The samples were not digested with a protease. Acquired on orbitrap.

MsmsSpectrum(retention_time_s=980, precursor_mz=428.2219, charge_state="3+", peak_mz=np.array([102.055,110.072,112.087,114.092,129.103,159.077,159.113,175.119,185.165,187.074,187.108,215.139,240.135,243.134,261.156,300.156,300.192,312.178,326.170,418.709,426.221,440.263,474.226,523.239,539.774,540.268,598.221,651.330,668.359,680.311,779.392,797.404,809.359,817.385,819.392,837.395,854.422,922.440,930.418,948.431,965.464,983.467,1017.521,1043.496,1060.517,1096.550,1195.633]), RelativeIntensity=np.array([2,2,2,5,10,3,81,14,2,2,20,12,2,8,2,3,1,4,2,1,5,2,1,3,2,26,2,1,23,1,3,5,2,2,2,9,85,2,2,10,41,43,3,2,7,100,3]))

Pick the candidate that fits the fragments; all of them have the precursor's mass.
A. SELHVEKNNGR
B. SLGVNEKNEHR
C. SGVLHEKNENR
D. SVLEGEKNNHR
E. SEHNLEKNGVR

Answer: D

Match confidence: 0.99
What each peak is:
m/z 1096.55: y(9)
m/z 854.42: y(7)
m/z 159.11: a(2)
m/z 983.47: y(8)
m/z 965.46: y(8)-18
m/z 540.27: y(4)
m/z 668.36: y(5)
m/z 187.11: b(2)
m/z 175.12: y(1)
m/z 215.14: int. LE-28
m/z 837.40: y(7)-17
m/z 243.13: int. LE
m/z 797.40: y(6)
m/z 426.22: y(3)
m/z 312.18: y(2)
m/z 159.08: int. EG-28
m/z 779.39: y(6)-18
m/z 523.24: y(4)-17
m/z 300.16: int. LEG
m/z 539.77: y(9)-18^2+
m/z 102.06: imm(E)
m/z 326.17: y(5)-17^2+
m/z 187.07: int. EG
m/z 112.09: imm(R-17)
m/z 110.07: imm(H)
m/z 418.71: y(7)-18^2+
m/z 300.19: b(3)
m/z 651.33: y(5)-17